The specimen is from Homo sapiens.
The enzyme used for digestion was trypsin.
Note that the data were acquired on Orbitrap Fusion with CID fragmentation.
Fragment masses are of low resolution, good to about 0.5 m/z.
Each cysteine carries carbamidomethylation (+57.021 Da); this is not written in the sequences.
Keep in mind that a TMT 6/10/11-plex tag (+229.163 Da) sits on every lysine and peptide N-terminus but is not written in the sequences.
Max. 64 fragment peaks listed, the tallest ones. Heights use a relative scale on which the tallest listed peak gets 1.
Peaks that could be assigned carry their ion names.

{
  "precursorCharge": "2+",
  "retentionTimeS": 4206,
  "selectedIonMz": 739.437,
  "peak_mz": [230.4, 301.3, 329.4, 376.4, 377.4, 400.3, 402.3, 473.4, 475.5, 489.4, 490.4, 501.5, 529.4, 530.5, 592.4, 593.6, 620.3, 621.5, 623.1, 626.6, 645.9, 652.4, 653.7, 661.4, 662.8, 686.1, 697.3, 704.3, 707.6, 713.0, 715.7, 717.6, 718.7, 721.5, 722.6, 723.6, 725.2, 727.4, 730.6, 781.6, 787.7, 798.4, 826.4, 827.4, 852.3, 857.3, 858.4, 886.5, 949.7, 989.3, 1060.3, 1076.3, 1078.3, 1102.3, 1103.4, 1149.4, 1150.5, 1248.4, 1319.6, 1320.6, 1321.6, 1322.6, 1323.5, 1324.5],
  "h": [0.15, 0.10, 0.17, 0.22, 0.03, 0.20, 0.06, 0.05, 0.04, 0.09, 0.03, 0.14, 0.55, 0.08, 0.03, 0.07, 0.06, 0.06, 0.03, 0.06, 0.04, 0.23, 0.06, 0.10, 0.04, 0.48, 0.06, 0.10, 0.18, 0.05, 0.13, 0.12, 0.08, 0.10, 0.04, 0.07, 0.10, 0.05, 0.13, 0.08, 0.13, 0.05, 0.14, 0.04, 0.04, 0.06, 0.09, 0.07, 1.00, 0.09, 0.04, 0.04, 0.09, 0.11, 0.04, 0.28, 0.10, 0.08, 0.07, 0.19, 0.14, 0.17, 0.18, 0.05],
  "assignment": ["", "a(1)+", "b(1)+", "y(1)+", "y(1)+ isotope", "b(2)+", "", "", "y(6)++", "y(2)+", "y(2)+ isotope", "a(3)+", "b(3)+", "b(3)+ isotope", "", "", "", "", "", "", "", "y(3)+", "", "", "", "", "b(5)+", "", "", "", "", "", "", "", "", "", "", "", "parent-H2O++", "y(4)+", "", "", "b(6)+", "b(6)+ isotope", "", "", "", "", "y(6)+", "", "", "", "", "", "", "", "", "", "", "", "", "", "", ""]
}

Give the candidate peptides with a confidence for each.
VAEPAEYLK
Certainty: secure, 99%

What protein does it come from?
Zinc finger protein 516 (ZNF516, Q92618), residues 427 to 435.

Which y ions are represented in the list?
y1, y2, y3, y4 and y6.

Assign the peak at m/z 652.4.
You are looking at y(3)+ at m/z 652.4, which corresponds to the last 3 residues (YLK), charge 1+.